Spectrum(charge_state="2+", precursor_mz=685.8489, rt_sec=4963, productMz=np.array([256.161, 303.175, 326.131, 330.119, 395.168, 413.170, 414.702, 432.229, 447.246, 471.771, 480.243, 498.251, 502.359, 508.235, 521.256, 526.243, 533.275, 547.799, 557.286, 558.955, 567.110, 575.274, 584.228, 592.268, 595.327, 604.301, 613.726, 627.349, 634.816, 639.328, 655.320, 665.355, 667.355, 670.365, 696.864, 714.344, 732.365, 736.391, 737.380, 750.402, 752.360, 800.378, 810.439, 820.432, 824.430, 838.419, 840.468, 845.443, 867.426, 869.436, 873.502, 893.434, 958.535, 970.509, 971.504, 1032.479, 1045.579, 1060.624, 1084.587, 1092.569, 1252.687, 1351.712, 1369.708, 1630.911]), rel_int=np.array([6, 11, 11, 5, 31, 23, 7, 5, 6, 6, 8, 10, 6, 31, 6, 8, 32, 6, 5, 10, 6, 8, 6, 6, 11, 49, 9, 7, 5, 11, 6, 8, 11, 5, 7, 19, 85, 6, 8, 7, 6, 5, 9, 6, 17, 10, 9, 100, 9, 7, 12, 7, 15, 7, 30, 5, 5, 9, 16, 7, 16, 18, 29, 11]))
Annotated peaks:
y2 303.18
y4 533.28
y5 604.30
y6 732.37
y7 845.44
y8 958.54
y9 1045.58
b3 326.13
b4 413.17
b5 526.24
b6 639.33
b8 838.42
y6-H2O 714.34
b5-H2O 508.24
b8-H2O 820.43
a5 498.25
Peptide: LN[Ammonia-loss]DSILQATEQR (prob. 0.70) or another sequence or form (prob. 0.30)
Neutral mass: 1369.683 Da

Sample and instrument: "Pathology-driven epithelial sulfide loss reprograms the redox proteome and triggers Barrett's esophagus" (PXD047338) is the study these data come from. Sampled organism(s): Homo sapiens. Sample conditions: material: esophageal biopsy. Protease: trypsin. For these measurements the instrument was timsTOF Pro 2.